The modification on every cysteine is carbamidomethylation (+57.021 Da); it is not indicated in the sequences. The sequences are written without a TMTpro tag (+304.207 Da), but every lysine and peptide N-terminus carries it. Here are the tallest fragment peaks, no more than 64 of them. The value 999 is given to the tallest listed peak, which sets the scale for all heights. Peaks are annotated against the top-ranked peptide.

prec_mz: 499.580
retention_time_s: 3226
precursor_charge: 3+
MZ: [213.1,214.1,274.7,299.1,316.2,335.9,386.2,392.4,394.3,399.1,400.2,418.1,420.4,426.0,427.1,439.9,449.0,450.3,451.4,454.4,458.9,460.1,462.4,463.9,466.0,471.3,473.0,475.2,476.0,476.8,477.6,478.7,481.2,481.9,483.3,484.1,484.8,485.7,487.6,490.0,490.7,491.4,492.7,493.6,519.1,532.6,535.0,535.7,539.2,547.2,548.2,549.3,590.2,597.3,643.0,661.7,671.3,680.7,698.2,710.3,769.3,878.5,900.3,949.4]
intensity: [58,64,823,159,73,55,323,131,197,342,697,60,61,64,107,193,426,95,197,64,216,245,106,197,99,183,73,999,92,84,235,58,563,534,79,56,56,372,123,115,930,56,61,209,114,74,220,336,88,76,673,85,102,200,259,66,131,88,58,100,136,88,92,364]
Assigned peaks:
  460.1 y(3) +WVR
  597.3 y(4) +H
  299.1 y(4)^2+
  400.2 y(6)^2+ +AM
  539.2 y(8)^2+ +DY
  420.4 b(1) +D
  535.0 b(2) +D
  698.2 b(3) +Y
  769.3 b(4) +A
  900.3 b(5) +M
  519.1 b(6)^2+ +H
  661.7 b(8)^2+ +WV
  493.6 p-18^3+
Sequence: DDYAMHWVR (high, 99%)
PTMs: only the fixed ones
Chemical formula: C61[13C]7H98N16[15N]2O18S
Theoretical neutral mass: 1495.7203 Da
Explained intensity: 18%
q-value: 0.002
Termini: one end was not made by the enzyme
Order not fixed by the main ion series: W7-V8

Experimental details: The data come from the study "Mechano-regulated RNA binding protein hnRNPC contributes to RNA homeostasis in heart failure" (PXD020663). Sample species: Homo sapiens. The digesting enzyme was trypsin. These are CID spectra acquired on Orbitrap Fusion Lumos. Low-resolution MS/MS; allow 0.5 m/z on fragment masses.